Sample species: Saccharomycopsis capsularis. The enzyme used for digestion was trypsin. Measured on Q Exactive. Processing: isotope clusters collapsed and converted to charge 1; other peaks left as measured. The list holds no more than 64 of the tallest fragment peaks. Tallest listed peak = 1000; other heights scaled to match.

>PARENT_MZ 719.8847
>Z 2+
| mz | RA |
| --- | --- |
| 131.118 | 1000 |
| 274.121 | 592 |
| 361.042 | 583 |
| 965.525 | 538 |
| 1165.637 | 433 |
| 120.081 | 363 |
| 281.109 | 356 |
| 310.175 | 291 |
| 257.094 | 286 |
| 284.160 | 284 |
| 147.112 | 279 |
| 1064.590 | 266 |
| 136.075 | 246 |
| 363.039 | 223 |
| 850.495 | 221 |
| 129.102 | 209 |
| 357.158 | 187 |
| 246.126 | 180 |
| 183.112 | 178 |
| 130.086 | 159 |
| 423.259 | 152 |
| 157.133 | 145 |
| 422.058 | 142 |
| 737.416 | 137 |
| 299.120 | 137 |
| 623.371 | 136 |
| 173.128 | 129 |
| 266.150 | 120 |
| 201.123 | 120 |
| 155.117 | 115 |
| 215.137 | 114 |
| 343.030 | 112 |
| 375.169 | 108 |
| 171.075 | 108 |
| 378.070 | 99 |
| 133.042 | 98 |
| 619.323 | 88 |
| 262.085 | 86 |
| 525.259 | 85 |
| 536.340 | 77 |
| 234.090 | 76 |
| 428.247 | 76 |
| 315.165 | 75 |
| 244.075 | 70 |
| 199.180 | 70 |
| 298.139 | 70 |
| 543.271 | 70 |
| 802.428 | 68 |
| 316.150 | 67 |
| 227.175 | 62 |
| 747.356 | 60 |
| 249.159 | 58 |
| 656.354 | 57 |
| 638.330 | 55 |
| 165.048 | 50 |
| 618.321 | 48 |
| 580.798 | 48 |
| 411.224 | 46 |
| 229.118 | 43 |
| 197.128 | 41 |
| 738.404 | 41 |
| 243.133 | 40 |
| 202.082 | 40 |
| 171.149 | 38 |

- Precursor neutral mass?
  1437.755 Da, where the mass equals 2 times (m/z − 1.00728).

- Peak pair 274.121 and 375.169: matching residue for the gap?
  Subtraction gives 101.048, which matches the residue mass of threonine (T) (101.048).

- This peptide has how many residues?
  12 amino acid residues.

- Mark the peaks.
  147.112 y1
310.175 y2
423.259 y3
536.340 y4
623.371 y5
737.416 y6
850.495 y7
965.525 y8
1064.590 y9
1165.637 y10
274.121 b2
375.169 b3
129.102 y1-H2O
130.086 y1-NH3
357.158 b3-H2O
246.126 a2
298.139 internal TVD-H2O
315.165 internal LNS
316.150 internal TVD
428.247 internal LNSL
133.042 imm C(cam)
136.075 imm Y

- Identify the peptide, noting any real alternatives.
  1. LC[+57.0215]TVDLNSLLYK [almost certain]